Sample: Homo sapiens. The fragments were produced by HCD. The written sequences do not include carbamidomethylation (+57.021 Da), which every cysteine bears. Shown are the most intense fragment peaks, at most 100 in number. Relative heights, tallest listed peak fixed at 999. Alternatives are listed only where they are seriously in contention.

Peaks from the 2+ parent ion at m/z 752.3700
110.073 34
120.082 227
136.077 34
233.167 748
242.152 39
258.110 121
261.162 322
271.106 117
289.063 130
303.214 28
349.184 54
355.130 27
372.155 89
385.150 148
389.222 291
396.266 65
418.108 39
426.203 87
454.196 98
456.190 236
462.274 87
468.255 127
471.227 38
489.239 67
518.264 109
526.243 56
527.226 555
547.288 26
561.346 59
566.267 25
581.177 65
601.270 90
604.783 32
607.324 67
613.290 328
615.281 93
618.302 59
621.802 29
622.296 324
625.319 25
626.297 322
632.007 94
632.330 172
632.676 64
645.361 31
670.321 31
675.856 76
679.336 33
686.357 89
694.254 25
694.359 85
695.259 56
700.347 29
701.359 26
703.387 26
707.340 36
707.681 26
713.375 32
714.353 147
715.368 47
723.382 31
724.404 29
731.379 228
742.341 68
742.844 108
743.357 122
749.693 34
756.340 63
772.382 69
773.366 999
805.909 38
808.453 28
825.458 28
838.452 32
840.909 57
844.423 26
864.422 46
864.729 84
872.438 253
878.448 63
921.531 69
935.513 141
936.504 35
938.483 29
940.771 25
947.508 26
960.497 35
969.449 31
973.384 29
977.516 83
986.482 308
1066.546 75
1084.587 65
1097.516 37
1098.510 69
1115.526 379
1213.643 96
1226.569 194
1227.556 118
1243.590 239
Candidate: FIQENVFVAANHN(+0.98) (almost certain, 99%)
Modifications: deamidation on N13 | Monoisotopic mass: 1502.7154 Da | Error: +6.7 ppm | Backbone bonds with an ion: 10 of 12 | Source protein: Uridine 5'-monophosphate synthase (UMPS, P11172) | Residues: 200-212 | Species: Homo sapiens
Assignments: 110.073 [immonium H], 120.082 [immonium F], 233.167 [a2], 242.152 [IQ internal], 258.110 [QE internal], 261.162 [b2], 271.106 [y2], 372.155 [QEN internal], 385.150 [y3], 389.222 [b3], 456.190 [y4], 471.227 [QENV internal], 518.264 [b4], 527.226 [y5], 613.290 [y11-H2O++], 615.281 [b5-NH3], 622.296 [y11++], 626.297 [y6], 670.321 [y12-NH3++], 703.387 [a6], 713.375 [b6-H2O], 714.353 [b6-NH3], 731.379 [b6], 743.357 [parent-H2O++], 756.340 [y7-NH3], 773.366 [y7], 872.438 [y8], 878.448 [b7], 960.497 [b8-NH3], 969.449 [y9-NH3], 977.516 [b8], 986.482 [y9], 1097.516 [y10-H2O], 1098.510 [y10-NH3], 1115.526 [y10], 1226.569 [y11-NH3], 1243.590 [y11]